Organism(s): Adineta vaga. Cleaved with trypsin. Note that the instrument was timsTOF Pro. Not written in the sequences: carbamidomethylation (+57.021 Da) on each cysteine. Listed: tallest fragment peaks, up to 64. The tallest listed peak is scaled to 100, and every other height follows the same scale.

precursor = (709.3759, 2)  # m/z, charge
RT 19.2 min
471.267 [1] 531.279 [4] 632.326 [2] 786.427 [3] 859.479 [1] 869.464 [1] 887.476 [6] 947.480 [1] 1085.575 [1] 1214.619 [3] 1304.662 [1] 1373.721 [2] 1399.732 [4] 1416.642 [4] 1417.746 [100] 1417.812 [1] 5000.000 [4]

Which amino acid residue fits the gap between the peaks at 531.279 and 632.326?
Observed difference: 101.047. Matching residue: threonine (T). Residue mass: 101.048.

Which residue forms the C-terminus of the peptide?
Lysine [K].

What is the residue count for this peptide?
Peptide length = 13 residues.

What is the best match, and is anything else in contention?
LSNRPAFTPTEGK
Reliability: confident, 99%
Close rivals: n/a

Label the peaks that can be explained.
531.279 y5; 632.326 y6; 947.480 y9; 1304.662 y12; 471.267 b4; 786.427 b7; 887.476 b8; 1085.575 b10; 1214.619 b11; 869.464 b8-H2O; 859.479 a8; 1417.746 precursor

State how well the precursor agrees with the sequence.
The calculated value is m/z 709.3753, and the resulting error is +0.8 ppm.

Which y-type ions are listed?
y5, y6, y9 and y12.